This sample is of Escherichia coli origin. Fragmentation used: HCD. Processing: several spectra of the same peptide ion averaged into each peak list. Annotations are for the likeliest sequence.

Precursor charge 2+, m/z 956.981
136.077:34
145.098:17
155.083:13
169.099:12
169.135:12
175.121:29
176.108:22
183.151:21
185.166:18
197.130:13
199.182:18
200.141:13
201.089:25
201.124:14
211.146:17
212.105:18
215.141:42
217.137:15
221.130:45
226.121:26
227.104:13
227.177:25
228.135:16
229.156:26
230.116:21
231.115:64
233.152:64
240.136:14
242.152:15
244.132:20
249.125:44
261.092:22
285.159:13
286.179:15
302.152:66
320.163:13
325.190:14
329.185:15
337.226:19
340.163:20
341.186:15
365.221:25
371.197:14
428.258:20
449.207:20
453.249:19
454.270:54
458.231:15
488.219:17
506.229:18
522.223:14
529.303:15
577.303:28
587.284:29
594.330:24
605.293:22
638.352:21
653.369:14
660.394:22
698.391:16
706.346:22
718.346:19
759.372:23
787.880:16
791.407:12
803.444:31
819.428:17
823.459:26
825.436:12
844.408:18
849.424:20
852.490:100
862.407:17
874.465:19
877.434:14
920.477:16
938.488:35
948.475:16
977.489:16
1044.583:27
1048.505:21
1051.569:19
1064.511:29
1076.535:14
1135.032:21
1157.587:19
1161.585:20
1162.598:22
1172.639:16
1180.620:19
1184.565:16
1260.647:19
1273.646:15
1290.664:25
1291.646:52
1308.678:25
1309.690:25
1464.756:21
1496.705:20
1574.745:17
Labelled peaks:
233.152  y2 +TL
660.394  y6
823.459  y7 +Y
938.488  y8 +D
1051.569  y9 +I
1180.620  y10 +E
1308.678  y11 +Q
1464.756  y13 +GV
249.125  b2 +FT
320.163  b3 +A
449.207  b4 +E
506.229  b5 +G
605.293  b6 +V
862.407  b8 +QE
1496.705  b13
215.141  y2-18
286.179  y3-18
920.477  y8-18
1162.598  y10-18
1290.664  y11-18
1291.646  y11-17
231.115  b2-18
302.152  b3-18
488.219  b5-18
587.284  b6-18
221.130  a2
577.303  a6
948.475  precursor-17(2+)
285.159  int. GVQ
371.197  int. QEI
428.258  int. KDIA
522.223  int. DYKD
136.077  Y immonium
1309.690  y11 iso1
Sequence: FTAEGVQEIDYKDIATL (almost certain)
PTMs: none | Share of listed intensity explained: 41% | Bonds covered: 12 of 16 | Order taken from the database: F1-T2, K12-D13, I14-A15, T16-L17